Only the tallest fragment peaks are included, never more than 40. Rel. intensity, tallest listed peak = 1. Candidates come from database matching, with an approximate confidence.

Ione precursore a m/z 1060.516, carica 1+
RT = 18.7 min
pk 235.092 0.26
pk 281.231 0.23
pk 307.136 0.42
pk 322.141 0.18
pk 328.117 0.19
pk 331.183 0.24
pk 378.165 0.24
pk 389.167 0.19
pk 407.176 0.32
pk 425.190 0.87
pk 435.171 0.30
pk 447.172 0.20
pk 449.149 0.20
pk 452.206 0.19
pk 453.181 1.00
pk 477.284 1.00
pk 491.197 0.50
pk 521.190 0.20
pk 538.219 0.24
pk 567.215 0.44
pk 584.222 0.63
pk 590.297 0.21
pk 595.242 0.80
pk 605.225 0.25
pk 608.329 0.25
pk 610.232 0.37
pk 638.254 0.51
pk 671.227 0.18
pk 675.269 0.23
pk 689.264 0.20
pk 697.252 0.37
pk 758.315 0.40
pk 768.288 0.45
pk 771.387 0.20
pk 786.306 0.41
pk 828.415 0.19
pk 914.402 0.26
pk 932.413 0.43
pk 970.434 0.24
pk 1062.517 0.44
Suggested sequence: TMGYMMAKK
Estimated confidence: near certain
Runners-up: none
Elemental formula: C45H77N11O12S3
Share of listed intensity explained: 46%
Bonds covered: 6 of 8
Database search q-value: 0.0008
Observed mass: 1059.509 Da
Stretches of unproven order: T1-M2, M6-A7
Assignments:
pk 235.092 0.26 (?)
pk 281.231 0.23 (?)
pk 307.136 0.42 (?)
pk 322.141 0.18 (?)
pk 328.117 0.19 (?)
pk 331.183 0.24 (internal-MAK)
pk 378.165 0.24 (?)
pk 389.167 0.19 (?)
pk 407.176 0.32 (?)
pk 425.190 0.87 (a4)
pk 435.171 0.30 (b4-H2O)
pk 447.172 0.20 (?)
pk 449.149 0.20 (?)
pk 452.206 0.19 (?)
pk 453.181 1.00 (b4)
pk 477.284 1.00 (y4)
pk 491.197 0.50 (?)
pk 521.190 0.20 (?)
pk 538.219 0.24 (?)
pk 567.215 0.44 (?)
pk 584.222 0.63 (b5)
pk 590.297 0.21 (?)
pk 595.242 0.80 (?)
pk 605.225 0.25 (?)
pk 608.329 0.25 (y5)
pk 610.232 0.37 (?)
pk 638.254 0.51 (?)
pk 671.227 0.18 (?)
pk 675.269 0.23 (?)
pk 689.264 0.20 (?)
pk 697.252 0.37 (b6-H2O)
pk 758.315 0.40 (a7)
pk 768.288 0.45 (b7-H2O)
pk 771.387 0.20 (y6)
pk 786.306 0.41 (b7)
pk 828.415 0.19 (y7)
pk 914.402 0.26 (b8)
pk 932.413 0.43 (?)
pk 970.434 0.24 (?)
pk 1062.517 0.44 (?)

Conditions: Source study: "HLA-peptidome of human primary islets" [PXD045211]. Source organism: Homo sapiens. The sample: material: pancreatic islets; clinical group: non-diabetic donor; treatment: none (untreated); extract: HLA class I-bound peptides (W6/32 immunoprecipitation). The peptides under study were measured in the absence of a protease digestion step. Data acquired on timsTOF SCP.